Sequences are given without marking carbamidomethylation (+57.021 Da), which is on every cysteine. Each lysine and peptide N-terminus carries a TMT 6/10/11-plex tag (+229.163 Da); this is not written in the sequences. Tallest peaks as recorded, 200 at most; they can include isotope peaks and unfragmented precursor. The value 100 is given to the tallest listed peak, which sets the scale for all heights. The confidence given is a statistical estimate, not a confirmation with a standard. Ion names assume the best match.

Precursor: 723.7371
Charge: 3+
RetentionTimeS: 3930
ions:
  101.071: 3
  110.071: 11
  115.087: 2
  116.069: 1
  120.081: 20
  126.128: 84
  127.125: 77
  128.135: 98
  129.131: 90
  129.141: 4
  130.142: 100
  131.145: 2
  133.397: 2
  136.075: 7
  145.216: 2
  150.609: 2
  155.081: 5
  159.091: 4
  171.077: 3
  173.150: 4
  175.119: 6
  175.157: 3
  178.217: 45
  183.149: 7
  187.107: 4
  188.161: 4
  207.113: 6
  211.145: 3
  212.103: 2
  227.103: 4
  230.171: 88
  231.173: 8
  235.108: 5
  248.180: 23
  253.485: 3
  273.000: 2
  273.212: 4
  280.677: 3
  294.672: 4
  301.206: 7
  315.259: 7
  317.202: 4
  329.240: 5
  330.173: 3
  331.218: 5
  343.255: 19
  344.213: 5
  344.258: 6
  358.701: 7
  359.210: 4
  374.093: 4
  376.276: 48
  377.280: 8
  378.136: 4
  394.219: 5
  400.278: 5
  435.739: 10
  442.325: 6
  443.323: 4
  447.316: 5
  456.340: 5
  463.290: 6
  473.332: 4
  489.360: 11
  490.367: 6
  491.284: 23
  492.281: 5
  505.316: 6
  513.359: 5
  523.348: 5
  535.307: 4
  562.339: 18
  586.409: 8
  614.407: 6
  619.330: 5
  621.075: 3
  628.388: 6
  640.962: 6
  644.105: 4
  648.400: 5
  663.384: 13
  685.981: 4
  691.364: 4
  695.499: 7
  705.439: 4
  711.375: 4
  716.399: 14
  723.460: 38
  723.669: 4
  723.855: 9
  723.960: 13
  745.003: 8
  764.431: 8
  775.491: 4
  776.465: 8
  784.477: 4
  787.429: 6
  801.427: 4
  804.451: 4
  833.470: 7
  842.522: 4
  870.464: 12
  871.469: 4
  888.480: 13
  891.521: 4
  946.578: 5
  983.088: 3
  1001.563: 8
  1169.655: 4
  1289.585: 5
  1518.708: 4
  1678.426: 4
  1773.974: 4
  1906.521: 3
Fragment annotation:
ion	m/z
immonium Q	101.071
immonium F	120.081
reporter	126.128
reporter	127.125
reporter	128.135
reporter	129.131
reporter	129.141
reporter	130.142
reporter	131.145
tag ion	230.171
tag ion iso1	231.173
b1+	344.213
y1+	376.276
y1+ iso1	377.280
a2+	463.290
b2+	491.284
y2+	505.316
y3+	562.339
y4+	663.384
b4+	716.399
y5+	764.431
b5+	787.429
b6-H2O+	870.464
b6-H2O+ iso1	871.469
b6+	888.480
b7+	1001.563
b9-H2O+	1169.655
ID: NFPQATLVSFATTGEK
Estimated confidence: 99%
PTMs: only the fixed ones; Calculated mass: 2168.1883 Da; Share of listed intensity explained: 59%; Bonds covered: 11 of 15; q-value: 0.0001; From protein: ER membrane protein complex subunit 1 (Emc1, Q8C7X2); Location: 316-331; Species: Mus musculus; Measured neutral mass: 2168.189 Da

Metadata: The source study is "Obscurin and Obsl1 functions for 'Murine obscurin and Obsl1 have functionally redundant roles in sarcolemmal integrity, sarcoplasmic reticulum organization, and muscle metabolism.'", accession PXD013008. Derived from Mus musculus. Experimental condition: run type: fraction series; material: soleus muscle. Proteolysis was carried out with trypsin. Which instrument and fragmentation? LTQ Orbitrap Elite and HCD.